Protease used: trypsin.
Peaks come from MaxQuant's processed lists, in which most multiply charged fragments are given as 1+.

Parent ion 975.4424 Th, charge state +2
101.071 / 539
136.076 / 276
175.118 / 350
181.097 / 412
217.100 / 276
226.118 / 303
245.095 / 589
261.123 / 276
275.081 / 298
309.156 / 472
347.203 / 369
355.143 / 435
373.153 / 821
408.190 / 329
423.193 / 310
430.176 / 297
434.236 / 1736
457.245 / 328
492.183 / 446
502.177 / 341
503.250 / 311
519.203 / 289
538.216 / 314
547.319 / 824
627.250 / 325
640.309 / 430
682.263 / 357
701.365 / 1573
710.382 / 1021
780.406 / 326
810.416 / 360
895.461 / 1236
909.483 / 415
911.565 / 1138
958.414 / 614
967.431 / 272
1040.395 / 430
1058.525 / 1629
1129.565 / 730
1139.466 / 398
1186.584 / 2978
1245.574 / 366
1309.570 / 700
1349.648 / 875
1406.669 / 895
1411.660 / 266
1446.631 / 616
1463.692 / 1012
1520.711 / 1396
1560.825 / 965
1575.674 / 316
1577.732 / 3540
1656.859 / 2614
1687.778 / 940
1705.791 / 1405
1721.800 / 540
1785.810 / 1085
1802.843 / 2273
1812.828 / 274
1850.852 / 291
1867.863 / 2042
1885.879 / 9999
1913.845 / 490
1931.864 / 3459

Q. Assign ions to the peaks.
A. 175.118: y1; 347.203: y3; 434.236: y4; 547.319: y5; 710.382: y6; 895.461: y8; 1058.525: y9; 1129.565: y10; 1186.584: y11; 1349.648: y12; 1406.669: y13; 1463.692: y14; 1520.711: y15; 1577.732: y16; 1705.791: y17; 1802.843: y18; 245.095: b2; 373.153: b3; 430.176: b4; 1687.778: y17-H2O; 1785.810: y18-NH3; 181.097: b2-CH4SO; 309.156: b3-CH4SO; 355.143: b3-H2O; 217.100: a2; 226.118: PQ internal; 101.071: Imm-Q; 136.076: Imm-Y

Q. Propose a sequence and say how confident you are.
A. {"M[Oxidation]PQGGGGYGAYNAYISATR": "99%"}

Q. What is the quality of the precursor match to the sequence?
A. Compared with the calculated m/z (975.4442), the error amounts to -1.8 ppm.

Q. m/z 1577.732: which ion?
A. For m/z 1577.732, the assignment is y16: the last 16 residues (GGGGYGAYNAYISATR), charge 1+.